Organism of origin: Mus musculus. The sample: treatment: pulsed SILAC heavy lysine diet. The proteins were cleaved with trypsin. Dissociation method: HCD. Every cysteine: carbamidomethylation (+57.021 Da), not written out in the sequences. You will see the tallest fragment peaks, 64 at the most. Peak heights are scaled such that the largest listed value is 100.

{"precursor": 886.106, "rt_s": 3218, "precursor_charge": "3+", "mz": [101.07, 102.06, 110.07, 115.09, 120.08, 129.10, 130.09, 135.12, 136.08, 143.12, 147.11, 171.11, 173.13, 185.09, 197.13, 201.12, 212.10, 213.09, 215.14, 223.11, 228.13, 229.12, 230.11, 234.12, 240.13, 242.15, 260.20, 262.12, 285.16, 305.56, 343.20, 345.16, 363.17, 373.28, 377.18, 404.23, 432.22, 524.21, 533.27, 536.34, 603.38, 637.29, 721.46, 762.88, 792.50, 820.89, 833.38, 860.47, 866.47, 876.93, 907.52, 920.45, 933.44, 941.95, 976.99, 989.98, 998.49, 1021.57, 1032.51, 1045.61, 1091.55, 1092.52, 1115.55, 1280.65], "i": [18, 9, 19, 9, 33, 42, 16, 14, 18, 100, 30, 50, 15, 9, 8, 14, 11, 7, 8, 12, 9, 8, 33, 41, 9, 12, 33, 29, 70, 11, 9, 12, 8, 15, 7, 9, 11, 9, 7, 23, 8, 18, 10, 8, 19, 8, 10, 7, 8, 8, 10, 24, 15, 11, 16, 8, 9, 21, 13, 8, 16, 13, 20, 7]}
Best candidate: GINFTQLSIDNCDR[Deamidated]NDAGKYILK [90%]
Modifications: citrullination on R14 | Molecular formula: C114H182N32O39S | Calculated mass: 2655.2963 Da | Explained intensity: 72% | From protein: Titin (Ttn, A2ASS6) | Location: 25863-25885 | Observed mass: 2655.296 Da | Order not fixed by the main ion series: G1-I2, S8-R14, G18-K19
Annotation: 147.11 (y1) | 260.20 (y2) | 373.28 (y3) | 536.34 (y4) | 721.46 (y6) | 792.50 (y7) | 907.52 (y8) | 1021.57 (y9) | 941.95 (y16++) | 998.49 (y17++) | 171.11 (b2) | 285.16 (b3) | 432.22 (b4) | 533.27 (b5) | 129.10 (y1-H2O) | 130.09 (y1-NH3) | 833.38 (y14-NH3++) | 933.44 (y16-NH3++) | 989.98 (y17-NH3++) | 143.12 (a2) | 404.23 (a4) | 173.13 (LS-CO internal) | 201.12 (LS internal) | 212.10 (TQ-H2O internal) | 228.13 (IN internal) | 229.12 (ID internal) | 230.11 (TQ internal) | 234.12 (NF-CO internal) | 242.15 (QL internal) | 262.12 (NF internal) | 343.20 (TQL internal) | 345.16 (NFT-H2O internal) | 363.17 (NFT internal) | 377.18 (FTQ internal) | 101.07 (imm(Q)) | 120.08 (imm(F)) | 136.08 (imm(Y))